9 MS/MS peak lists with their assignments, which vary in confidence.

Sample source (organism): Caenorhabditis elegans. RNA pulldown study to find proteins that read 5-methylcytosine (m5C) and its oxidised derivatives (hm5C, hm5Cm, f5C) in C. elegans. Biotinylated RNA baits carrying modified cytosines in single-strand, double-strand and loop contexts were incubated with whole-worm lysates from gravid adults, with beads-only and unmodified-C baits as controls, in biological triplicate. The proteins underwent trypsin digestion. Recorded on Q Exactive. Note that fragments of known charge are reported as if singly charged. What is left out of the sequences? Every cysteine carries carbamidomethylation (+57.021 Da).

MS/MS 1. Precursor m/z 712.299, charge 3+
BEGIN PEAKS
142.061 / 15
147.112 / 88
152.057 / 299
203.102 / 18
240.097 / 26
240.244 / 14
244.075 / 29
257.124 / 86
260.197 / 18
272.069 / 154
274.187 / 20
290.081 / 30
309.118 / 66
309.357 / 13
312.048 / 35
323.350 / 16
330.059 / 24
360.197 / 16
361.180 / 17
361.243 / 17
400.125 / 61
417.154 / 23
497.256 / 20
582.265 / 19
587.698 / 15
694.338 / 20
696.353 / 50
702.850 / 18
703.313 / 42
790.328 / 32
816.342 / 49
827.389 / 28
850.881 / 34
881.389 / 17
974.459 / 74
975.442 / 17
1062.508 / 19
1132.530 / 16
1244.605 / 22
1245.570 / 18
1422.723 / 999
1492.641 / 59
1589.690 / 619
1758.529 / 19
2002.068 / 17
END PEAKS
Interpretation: unassigned

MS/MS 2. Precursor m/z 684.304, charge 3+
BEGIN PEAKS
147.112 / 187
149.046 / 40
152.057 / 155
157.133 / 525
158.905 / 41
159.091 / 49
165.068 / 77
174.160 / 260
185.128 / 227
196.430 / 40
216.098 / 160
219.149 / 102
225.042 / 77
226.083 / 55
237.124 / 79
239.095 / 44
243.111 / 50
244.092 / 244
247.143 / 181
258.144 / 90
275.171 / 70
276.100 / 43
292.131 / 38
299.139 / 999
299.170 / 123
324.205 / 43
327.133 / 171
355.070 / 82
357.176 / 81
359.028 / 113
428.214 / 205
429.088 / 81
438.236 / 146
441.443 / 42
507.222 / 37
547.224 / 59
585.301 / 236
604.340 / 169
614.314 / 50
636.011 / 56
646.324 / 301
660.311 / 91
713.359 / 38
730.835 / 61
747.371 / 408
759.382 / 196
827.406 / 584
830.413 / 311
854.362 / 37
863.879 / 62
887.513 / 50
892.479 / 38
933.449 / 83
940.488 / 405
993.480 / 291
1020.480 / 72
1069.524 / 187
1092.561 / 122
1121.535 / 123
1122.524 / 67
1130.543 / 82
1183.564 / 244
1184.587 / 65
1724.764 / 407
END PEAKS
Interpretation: YYTYDNTHYAVIS(fo)CPR (prob. 0.85)
Cleavages seen: 8 of 15
Annotated peaks:
BEGIN PEAKS
147.112 / 187 "unassigned"
149.046 / 40 "unassigned"
152.057 / 155 "unassigned"
157.133 / 525 "unassigned"
158.905 / 41 "unassigned"
159.091 / 49 "unassigned"
165.068 / 77 "unassigned"
174.160 / 260 "unassigned"
185.128 / 227 "unassigned"
196.430 / 40 "unassigned"
216.098 / 160 "unassigned"
219.149 / 102 "unassigned"
225.042 / 77 "unassigned"
226.083 / 55 "unassigned"
237.124 / 79 "unassigned"
239.095 / 44 "unassigned"
243.111 / 50 "unassigned"
244.092 / 244 "unassigned"
247.143 / 181 "unassigned"
258.144 / 90 "unassigned"
275.171 / 70 "unassigned"
276.100 / 43 "unassigned"
292.131 / 38 "unassigned"
299.139 / 999 "a(2)"
299.170 / 123 "unassigned"
324.205 / 43 "unassigned"
327.133 / 171 "b(2)"
355.070 / 82 "unassigned"
357.176 / 81 "unassigned"
359.028 / 113 "unassigned"
428.214 / 205 "unassigned"
429.088 / 81 "unassigned"
438.236 / 146 "unassigned"
441.443 / 42 "unassigned"
507.222 / 37 "unassigned"
547.224 / 59 "y(4)"
585.301 / 236 "unassigned"
604.340 / 169 "unassigned"
614.314 / 50 "unassigned"
636.011 / 56 "unassigned"
646.324 / 301 "unassigned"
660.311 / 91 "y(5)"
713.359 / 38 "unassigned"
730.835 / 61 "y(12)^2"
747.371 / 408 "unassigned"
759.382 / 196 "y(6)"
827.406 / 584 "unassigned"
830.413 / 311 "y(7)"
854.362 / 37 "y(14)-NH3^2"
863.879 / 62 "unassigned"
887.513 / 50 "unassigned"
892.479 / 38 "unassigned"
933.449 / 83 "unassigned"
940.488 / 405 "unassigned"
993.480 / 291 "y(8)"
1020.480 / 72 "unassigned"
1069.524 / 187 "unassigned"
1092.561 / 122 "unassigned"
1121.535 / 123 "unassigned"
1122.524 / 67 "unassigned"
1130.543 / 82 "y(9)"
1183.564 / 244 "unassigned"
1184.587 / 65 "unassigned"
1724.764 / 407 "y(14)"
END PEAKS

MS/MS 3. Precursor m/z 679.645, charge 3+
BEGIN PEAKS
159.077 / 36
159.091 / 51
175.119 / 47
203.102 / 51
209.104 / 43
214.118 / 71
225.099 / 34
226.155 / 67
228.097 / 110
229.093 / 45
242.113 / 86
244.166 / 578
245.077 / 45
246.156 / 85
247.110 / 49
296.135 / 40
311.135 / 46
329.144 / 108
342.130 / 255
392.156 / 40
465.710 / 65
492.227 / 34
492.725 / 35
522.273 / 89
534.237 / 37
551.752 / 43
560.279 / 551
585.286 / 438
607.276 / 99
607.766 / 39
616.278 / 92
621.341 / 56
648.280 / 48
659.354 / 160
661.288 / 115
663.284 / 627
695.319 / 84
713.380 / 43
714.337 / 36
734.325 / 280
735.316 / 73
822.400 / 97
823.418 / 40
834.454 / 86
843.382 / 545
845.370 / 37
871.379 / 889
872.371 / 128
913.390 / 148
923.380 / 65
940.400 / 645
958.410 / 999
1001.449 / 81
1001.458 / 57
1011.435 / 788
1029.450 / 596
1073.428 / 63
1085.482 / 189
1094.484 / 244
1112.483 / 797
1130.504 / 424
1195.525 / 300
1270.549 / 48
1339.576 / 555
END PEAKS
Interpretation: KFVM(ox)VNVEDDEEPEDPK with an M+1 precursor (prob. 0.99)
Cleavages seen: 9 of 16
Annotated peaks:
BEGIN PEAKS
159.077 / 36 "unassigned"
159.091 / 51 "unassigned"
175.119 / 47 "unassigned"
203.102 / 51 "unassigned"
209.104 / 43 "unassigned"
214.118 / 71 "unassigned"
225.099 / 34 "unassigned"
226.155 / 67 "y(2)-H2O"
228.097 / 110 "unassigned"
229.093 / 45 "unassigned"
242.113 / 86 "unassigned"
244.166 / 578 "y(2)"
245.077 / 45 "unassigned"
246.156 / 85 "unassigned"
247.110 / 49 "unassigned"
296.135 / 40 "unassigned"
311.135 / 46 "unassigned"
329.144 / 108 "unassigned"
342.130 / 255 "internal-PED"
392.156 / 40 "unassigned"
465.710 / 65 "unassigned"
492.227 / 34 "unassigned"
492.725 / 35 "unassigned"
522.273 / 89 "b(4)"
534.237 / 37 "unassigned"
551.752 / 43 "unassigned"
560.279 / 551 "unassigned"
585.286 / 438 "y(5)"
607.276 / 99 "unassigned"
607.766 / 39 "unassigned"
616.278 / 92 "unassigned"
621.341 / 56 "b(5)"
648.280 / 48 "unassigned"
659.354 / 160 "unassigned"
661.288 / 115 "unassigned"
663.284 / 627 "unassigned"
695.319 / 84 "unassigned"
713.380 / 43 "unassigned"
714.337 / 36 "y(6)"
734.325 / 280 "unassigned"
735.316 / 73 "unassigned"
822.400 / 97 "unassigned"
823.418 / 40 "unassigned"
834.454 / 86 "b(7)"
843.382 / 545 "y(7)"
845.370 / 37 "unassigned"
871.379 / 889 "unassigned"
872.371 / 128 "y(15)-NH3^2"
913.390 / 148 "unassigned"
923.380 / 65 "unassigned"
940.400 / 645 "y(8)-H2O"
958.410 / 999 "y(8)"
1001.449 / 81 "unassigned"
1001.458 / 57 "unassigned"
1011.435 / 788 "unassigned"
1029.450 / 596 "unassigned"
1073.428 / 63 "y(9)"
1085.482 / 189 "unassigned"
1094.484 / 244 "unassigned"
1112.483 / 797 "unassigned"
1130.504 / 424 "unassigned"
1195.525 / 300 "unassigned"
1270.549 / 48 "unassigned"
1339.576 / 555 "unassigned"
END PEAKS

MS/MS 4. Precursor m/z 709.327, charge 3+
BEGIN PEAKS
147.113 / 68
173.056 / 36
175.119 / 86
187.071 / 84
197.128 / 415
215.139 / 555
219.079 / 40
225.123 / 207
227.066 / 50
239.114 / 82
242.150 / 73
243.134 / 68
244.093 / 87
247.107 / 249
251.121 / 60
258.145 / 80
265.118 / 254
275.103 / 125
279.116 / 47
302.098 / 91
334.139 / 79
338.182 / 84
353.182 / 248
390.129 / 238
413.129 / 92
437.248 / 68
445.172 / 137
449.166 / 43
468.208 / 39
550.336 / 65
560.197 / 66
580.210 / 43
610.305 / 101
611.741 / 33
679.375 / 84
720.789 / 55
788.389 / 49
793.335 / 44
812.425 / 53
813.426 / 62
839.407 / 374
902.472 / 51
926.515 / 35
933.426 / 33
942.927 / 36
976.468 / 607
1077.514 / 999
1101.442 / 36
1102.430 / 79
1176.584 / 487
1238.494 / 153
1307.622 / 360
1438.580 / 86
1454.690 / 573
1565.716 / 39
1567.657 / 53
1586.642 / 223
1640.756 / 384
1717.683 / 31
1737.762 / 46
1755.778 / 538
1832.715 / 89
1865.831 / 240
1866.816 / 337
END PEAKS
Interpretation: ELQN(deam)GEFMVTHCEIVYR (prob. 0.98)
Cleavages seen: 14 of 16
Annotated peaks:
BEGIN PEAKS
147.113 / 68 "unassigned"
173.056 / 36 "internal-N(deam)G"
175.119 / 86 "y(1)"
187.071 / 84 "internal-GE"
197.128 / 415 "unassigned"
215.139 / 555 "a(2)"
219.079 / 40 "unassigned"
225.123 / 207 "b(2)-H2O"
227.066 / 50 "unassigned"
239.114 / 82 "internal-TH"
242.150 / 73 "internal-LQ"
243.134 / 68 "b(2)"
244.093 / 87 "internal-QN(deam)"
247.107 / 249 "unassigned"
251.121 / 60 "internal-FM-CO"
258.145 / 80 "unassigned"
265.118 / 254 "unassigned"
275.103 / 125 "unassigned"
279.116 / 47 "internal-FM"
302.098 / 91 "internal-N(deam)GE"
334.139 / 79 "internal-GEF"
338.182 / 84 "y(2)"
353.182 / 248 "b(3)-H2O"
390.129 / 238 "unassigned"
413.129 / 92 "unassigned"
437.248 / 68 "y(3)"
445.172 / 137 "unassigned"
449.166 / 43 "internal-N(deam)GEF"
468.208 / 39 "b(4)-H2O"
550.336 / 65 "y(4)"
560.197 / 66 "unassigned"
580.210 / 43 "unassigned"
610.305 / 101 "unassigned"
611.741 / 33 "unassigned"
679.375 / 84 "y(5)"
720.789 / 55 "unassigned"
788.389 / 49 "unassigned"
793.335 / 44 "unassigned"
812.425 / 53 "unassigned"
813.426 / 62 "unassigned"
839.407 / 374 "y(6)"
902.472 / 51 "unassigned"
926.515 / 35 "unassigned"
933.426 / 33 "y(15)-H2O^2"
942.927 / 36 "unassigned"
976.468 / 607 "y(7)"
1077.514 / 999 "y(8)"
1101.442 / 36 "unassigned"
1102.430 / 79 "unassigned"
1176.584 / 487 "y(9)"
1238.494 / 153 "unassigned"
1307.622 / 360 "y(10)"
1438.580 / 86 "unassigned"
1454.690 / 573 "y(11)"
1565.716 / 39 "y(12)-H2O"
1567.657 / 53 "unassigned"
1586.642 / 223 "unassigned"
1640.756 / 384 "y(13)"
1717.683 / 31 "unassigned"
1737.762 / 46 "y(14)-H2O"
1755.778 / 538 "y(14)"
1832.715 / 89 "unassigned"
1865.831 / 240 "y(15)-H2O"
1866.816 / 337 "y(15)-NH3"
END PEAKS

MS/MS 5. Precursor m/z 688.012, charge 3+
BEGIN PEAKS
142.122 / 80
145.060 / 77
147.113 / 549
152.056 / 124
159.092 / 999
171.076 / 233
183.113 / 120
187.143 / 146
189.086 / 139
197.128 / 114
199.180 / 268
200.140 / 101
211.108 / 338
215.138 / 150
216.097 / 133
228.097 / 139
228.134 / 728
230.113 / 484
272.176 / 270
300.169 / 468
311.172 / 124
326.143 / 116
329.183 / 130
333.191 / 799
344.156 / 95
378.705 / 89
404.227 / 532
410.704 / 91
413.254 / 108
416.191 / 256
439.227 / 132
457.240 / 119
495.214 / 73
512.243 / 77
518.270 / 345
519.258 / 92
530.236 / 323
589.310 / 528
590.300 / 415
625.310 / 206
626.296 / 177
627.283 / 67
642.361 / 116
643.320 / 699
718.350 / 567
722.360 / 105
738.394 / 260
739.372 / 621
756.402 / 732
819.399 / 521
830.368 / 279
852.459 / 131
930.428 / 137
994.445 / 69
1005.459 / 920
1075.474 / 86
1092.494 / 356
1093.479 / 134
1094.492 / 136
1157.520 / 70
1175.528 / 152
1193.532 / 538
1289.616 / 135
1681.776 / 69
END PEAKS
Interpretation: INTQWLLTSGT(fo)TEANAWK (prob. 0.85)
Cleavages seen: 15 of 17
Annotated peaks:
BEGIN PEAKS
142.122 / 80 "unassigned"
145.060 / 77 "internal-SG"
147.113 / 549 "y(1)"
152.056 / 124 "unassigned"
159.092 / 999 "immonium W"
171.076 / 233 "internal-TS-H2O"
183.113 / 120 "unassigned"
187.143 / 146 "internal-LT-CO"
189.086 / 139 "internal-TS"
197.128 / 114 "internal-LT-H2O"
199.180 / 268 "unassigned"
200.140 / 101 "a(2)"
211.108 / 338 "b(2)-NH3"
215.138 / 150 "internal-LT"
216.097 / 133 "internal-NT"
228.097 / 139 "unassigned"
228.134 / 728 "b(2)"
230.113 / 484 "internal-TQ"
272.176 / 270 "internal-WL-CO"
300.169 / 468 "internal-WL"
311.172 / 124 "b(3)-H2O"
326.143 / 116 "internal-NTQ-H2O"
329.183 / 130 "b(3)"
333.191 / 799 "y(2)"
344.156 / 95 "internal-NTQ"
378.705 / 89 "unassigned"
404.227 / 532 "y(3)"
410.704 / 91 "unassigned"
413.254 / 108 "internal-WLL"
416.191 / 256 "internal-TQW"
439.227 / 132 "b(4)-H2O"
457.240 / 119 "b(4)"
495.214 / 73 "unassigned"
512.243 / 77 "unassigned"
518.270 / 345 "y(4)"
519.258 / 92 "unassigned"
530.236 / 323 "internal-NTQW"
589.310 / 528 "y(5)"
590.300 / 415 "unassigned"
625.310 / 206 "b(5)-H2O"
626.296 / 177 "b(5)-NH3"
627.283 / 67 "unassigned"
642.361 / 116 "unassigned"
643.320 / 699 "b(5)"
718.350 / 567 "y(6)"
722.360 / 105 "unassigned"
738.394 / 260 "b(6)-H2O"
739.372 / 621 "b(6)-NH3"
756.402 / 732 "b(6)"
819.399 / 521 "y(7)"
830.368 / 279 "unassigned"
852.459 / 131 "b(7)-NH3"
930.428 / 137 "y(8)-H2O"
994.445 / 69 "unassigned"
1005.459 / 920 "y(9)"
1075.474 / 86 "y(10)-NH3"
1092.494 / 356 "y(10)"
1093.479 / 134 "unassigned"
1094.492 / 136 "unassigned"
1157.520 / 70 "unassigned"
1175.528 / 152 "y(11)-H2O"
1193.532 / 538 "y(11)"
1289.616 / 135 "unassigned"
1681.776 / 69 "unassigned"
END PEAKS

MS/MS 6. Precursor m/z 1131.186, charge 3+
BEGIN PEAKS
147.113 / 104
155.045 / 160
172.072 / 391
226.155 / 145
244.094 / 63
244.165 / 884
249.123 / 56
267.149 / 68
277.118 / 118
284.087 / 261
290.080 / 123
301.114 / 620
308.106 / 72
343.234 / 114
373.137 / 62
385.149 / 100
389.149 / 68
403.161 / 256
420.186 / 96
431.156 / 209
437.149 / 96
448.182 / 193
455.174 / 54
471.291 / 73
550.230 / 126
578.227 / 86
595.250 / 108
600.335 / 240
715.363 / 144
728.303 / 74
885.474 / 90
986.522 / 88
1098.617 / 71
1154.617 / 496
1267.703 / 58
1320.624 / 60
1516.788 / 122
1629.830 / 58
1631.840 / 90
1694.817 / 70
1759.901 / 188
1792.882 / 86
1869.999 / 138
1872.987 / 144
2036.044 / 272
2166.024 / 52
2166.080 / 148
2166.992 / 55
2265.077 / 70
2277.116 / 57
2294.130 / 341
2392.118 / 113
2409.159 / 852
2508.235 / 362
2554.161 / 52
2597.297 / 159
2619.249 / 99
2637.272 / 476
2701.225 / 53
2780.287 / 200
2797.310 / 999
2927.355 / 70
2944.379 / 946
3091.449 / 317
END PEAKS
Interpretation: GNEFFCEVDEEYIQDRFNLTGLN(deam)EQVPK (prob. 0.99)
Cleavages seen: 20 of 27
Annotated peaks:
BEGIN PEAKS
147.113 / 104 "y(1)"
155.045 / 160 "b(2)-NH3"
172.072 / 391 "b(2)"
226.155 / 145 "y(2)-H2O"
244.094 / 63 "internal-NE"
244.165 / 884 "y(2)"
249.123 / 56 "internal-EF-CO"
267.149 / 68 "unassigned"
277.118 / 118 "internal-EF"
284.087 / 261 "b(3)-NH3"
290.080 / 123 "internal-CE"
301.114 / 620 "b(3)"
308.106 / 72 "internal-FC"
343.234 / 114 "y(3)"
373.137 / 62 "internal-N(deam)EQ"
385.149 / 100 "unassigned"
389.149 / 68 "internal-CEV"
403.161 / 256 "unassigned"
420.186 / 96 "a(4)"
431.156 / 209 "b(4)-NH3"
437.149 / 96 "internal-FCE"
448.182 / 193 "b(4)"
455.174 / 54 "internal-FFC"
471.291 / 73 "y(4)"
550.230 / 126 "unassigned"
578.227 / 86 "b(5)-NH3"
595.250 / 108 "b(5)"
600.335 / 240 "y(5)"
715.363 / 144 "y(6)"
728.303 / 74 "unassigned"
885.474 / 90 "y(8)"
986.522 / 88 "y(9)"
1098.617 / 71 "unassigned"
1154.617 / 496 "unassigned"
1267.703 / 58 "unassigned"
1320.624 / 60 "unassigned"
1516.788 / 122 "unassigned"
1629.830 / 58 "unassigned"
1631.840 / 90 "y(14)"
1694.817 / 70 "unassigned"
1759.901 / 188 "y(15)"
1792.882 / 86 "unassigned"
1869.999 / 138 "unassigned"
1872.987 / 144 "y(16)"
2036.044 / 272 "y(17)"
2166.024 / 52 "unassigned"
2166.080 / 148 "unassigned"
2166.992 / 55 "unassigned"
2265.077 / 70 "unassigned"
2277.116 / 57 "y(19)-NH3"
2294.130 / 341 "y(19)"
2392.118 / 113 "y(20)-NH3"
2409.159 / 852 "y(20)"
2508.235 / 362 "y(21)"
2554.161 / 52 "unassigned"
2597.297 / 159 "unassigned"
2619.249 / 99 "y(22)-H2O"
2637.272 / 476 "y(22)"
2701.225 / 53 "unassigned"
2780.287 / 200 "y(23)-NH3"
2797.310 / 999 "y(23)"
2927.355 / 70 "y(24)-NH3"
2944.379 / 946 "y(24)"
3091.449 / 317 "y(25)"
END PEAKS

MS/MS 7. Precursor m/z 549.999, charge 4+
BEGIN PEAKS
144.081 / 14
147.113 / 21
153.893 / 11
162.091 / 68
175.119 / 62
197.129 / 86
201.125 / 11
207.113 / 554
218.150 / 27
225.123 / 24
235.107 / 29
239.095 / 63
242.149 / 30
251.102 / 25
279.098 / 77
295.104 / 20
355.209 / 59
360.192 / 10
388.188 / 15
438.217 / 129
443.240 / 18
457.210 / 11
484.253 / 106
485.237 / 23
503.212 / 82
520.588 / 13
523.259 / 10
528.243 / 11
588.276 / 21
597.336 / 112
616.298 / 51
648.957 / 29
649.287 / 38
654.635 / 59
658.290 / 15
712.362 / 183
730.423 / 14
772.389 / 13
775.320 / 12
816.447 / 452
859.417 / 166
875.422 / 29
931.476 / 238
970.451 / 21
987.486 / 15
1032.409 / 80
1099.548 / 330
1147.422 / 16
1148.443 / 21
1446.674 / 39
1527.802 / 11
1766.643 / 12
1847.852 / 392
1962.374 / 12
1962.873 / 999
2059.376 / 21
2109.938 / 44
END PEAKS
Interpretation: SFDCQLRDEDN(deam)AVRWER (prob. 0.95)
Cleavages seen: 9 of 16
Annotated peaks:
BEGIN PEAKS
144.081 / 14 "unassigned"
147.113 / 21 "unassigned"
153.893 / 11 "unassigned"
162.091 / 68 "unassigned"
175.119 / 62 "y(1)"
197.129 / 86 "unassigned"
201.125 / 11 "unassigned"
207.113 / 554 "a(2)"
218.150 / 27 "unassigned"
225.123 / 24 "unassigned"
235.107 / 29 "b(2)"
239.095 / 63 "unassigned"
242.149 / 30 "internal-QL"
251.102 / 25 "unassigned"
279.098 / 77 "unassigned"
295.104 / 20 "unassigned"
355.209 / 59 "unassigned"
360.192 / 10 "unassigned"
388.188 / 15 "unassigned"
438.217 / 129 "unassigned"
443.240 / 18 "unassigned"
457.210 / 11 "unassigned"
484.253 / 106 "unassigned"
485.237 / 23 "unassigned"
503.212 / 82 "b(8)-NH3^2"
520.588 / 13 "y(12)^3"
523.259 / 10 "unassigned"
528.243 / 11 "y(16)^4"
588.276 / 21 "y(9)^2"
597.336 / 112 "unassigned"
616.298 / 51 "unassigned"
648.957 / 29 "unassigned"
649.287 / 38 "unassigned"
654.635 / 59 "unassigned"
658.290 / 15 "unassigned"
712.362 / 183 "unassigned"
730.423 / 14 "unassigned"
772.389 / 13 "unassigned"
775.320 / 12 "unassigned"
816.447 / 452 "y(6)"
859.417 / 166 "unassigned"
875.422 / 29 "unassigned"
931.476 / 238 "y(7)"
970.451 / 21 "unassigned"
987.486 / 15 "unassigned"
1032.409 / 80 "unassigned"
1099.548 / 330 "unassigned"
1147.422 / 16 "unassigned"
1148.443 / 21 "unassigned"
1446.674 / 39 "y(11)"
1527.802 / 11 "unassigned"
1766.643 / 12 "unassigned"
1847.852 / 392 "y(14)"
1962.374 / 12 "unassigned"
1962.873 / 999 "y(15)"
2059.376 / 21 "unassigned"
2109.938 / 44 "y(16)"
END PEAKS

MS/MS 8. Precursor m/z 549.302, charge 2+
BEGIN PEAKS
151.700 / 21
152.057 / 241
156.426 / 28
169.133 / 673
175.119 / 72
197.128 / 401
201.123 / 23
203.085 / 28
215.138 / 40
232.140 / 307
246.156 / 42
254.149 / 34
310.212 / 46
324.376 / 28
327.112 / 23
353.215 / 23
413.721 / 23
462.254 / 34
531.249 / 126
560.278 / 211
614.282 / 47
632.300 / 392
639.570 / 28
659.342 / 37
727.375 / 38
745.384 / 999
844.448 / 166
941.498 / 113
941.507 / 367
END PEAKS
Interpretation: GVPVLTTTD(-h2o)GR (prob. 0.50); alternatively GVPVLTT(-h2o)TDGR (prob. 0.20); alternatively GVPVLTTT(-h2o)DGR (prob. 0.20)
Annotated peaks (best match):
BEGIN PEAKS
151.700 / 21 "unassigned"
152.057 / 241 "unassigned"
156.426 / 28 "unassigned"
169.133 / 673 "internal-VP-CO"
175.119 / 72 "y(1)"
197.128 / 401 "internal-VP"
201.123 / 23 "unassigned"
203.085 / 28 "unassigned"
215.138 / 40 "internal-LT"
232.140 / 307 "y(2)"
246.156 / 42 "unassigned"
254.149 / 34 "b(3)"
310.212 / 46 "internal-PVL"
324.376 / 28 "unassigned"
327.112 / 23 "unassigned"
353.215 / 23 "b(4)"
413.721 / 23 "y(8)-H2O^2"
462.254 / 34 "y(9)-H2O^2"
531.249 / 126 "y(5)"
560.278 / 211 "unassigned"
614.282 / 47 "y(6)-H2O"
632.300 / 392 "y(6)"
639.570 / 28 "unassigned"
659.342 / 37 "unassigned"
727.375 / 38 "y(7)-H2O"
745.384 / 999 "y(7)"
844.448 / 166 "y(8)"
941.498 / 113 "unassigned"
941.507 / 367 "y(9)"
END PEAKS

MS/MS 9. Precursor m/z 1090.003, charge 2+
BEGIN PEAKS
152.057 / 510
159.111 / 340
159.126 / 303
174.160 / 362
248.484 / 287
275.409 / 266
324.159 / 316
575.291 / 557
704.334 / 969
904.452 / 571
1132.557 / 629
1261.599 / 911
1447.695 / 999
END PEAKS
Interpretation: SDIN(deam)GGWSVEEVTVEGNQTR with an M+1 precursor (prob. 0.90)
Cleavages seen: 6 of 19
Annotated peaks:
BEGIN PEAKS
152.057 / 510 "unassigned"
159.111 / 340 "unassigned"
159.126 / 303 "unassigned"
174.160 / 362 "unassigned"
248.484 / 287 "unassigned"
275.409 / 266 "unassigned"
324.159 / 316 "unassigned"
575.291 / 557 "y(5)"
704.334 / 969 "y(6)"
904.452 / 571 "y(8)"
1132.557 / 629 "y(10)"
1261.599 / 911 "y(11)"
1447.695 / 999 "y(13)"
END PEAKS